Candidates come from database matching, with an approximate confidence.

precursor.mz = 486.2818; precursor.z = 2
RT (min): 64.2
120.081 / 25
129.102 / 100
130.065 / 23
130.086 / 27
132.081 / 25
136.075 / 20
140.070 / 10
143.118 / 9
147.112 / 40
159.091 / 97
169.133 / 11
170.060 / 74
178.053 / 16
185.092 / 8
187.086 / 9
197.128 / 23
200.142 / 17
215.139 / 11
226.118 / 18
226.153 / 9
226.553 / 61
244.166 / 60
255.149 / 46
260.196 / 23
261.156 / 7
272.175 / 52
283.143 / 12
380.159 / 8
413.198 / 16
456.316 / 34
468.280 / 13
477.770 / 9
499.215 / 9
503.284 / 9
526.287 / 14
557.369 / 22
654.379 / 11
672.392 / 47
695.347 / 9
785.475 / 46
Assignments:
129.102	y1-H2O+
130.086	y1-NH3+
147.112	y1+
159.091	Imm-W
260.196	y2+
272.175	a2+
456.316	y4+
477.770	prec-NH3++
557.369	y5+
654.379	y6-H2O+
672.392	y6+
785.475	y7+
Peptide call: WLDTPVIK, 99%
Share of listed intensity explained: 47%
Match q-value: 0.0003
Protein: 5'-nucleotidase/2',3'-cyclic phosphodiesterase-like hydrolase (Ferpe_1001, H9UC67)
Location: 319-326
Measured neutral mass: 970.549 Da

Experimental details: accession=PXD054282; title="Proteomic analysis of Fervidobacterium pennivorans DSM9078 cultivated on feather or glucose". The analysed material came from Fervidobacterium pennivorans DSM 9078. Experimental condition: strain: DSM 9078; genome: CP003260. The proteins had been digested by trypsin. The experiment used Orbitrap Exploris 480 as its mass spectrometer.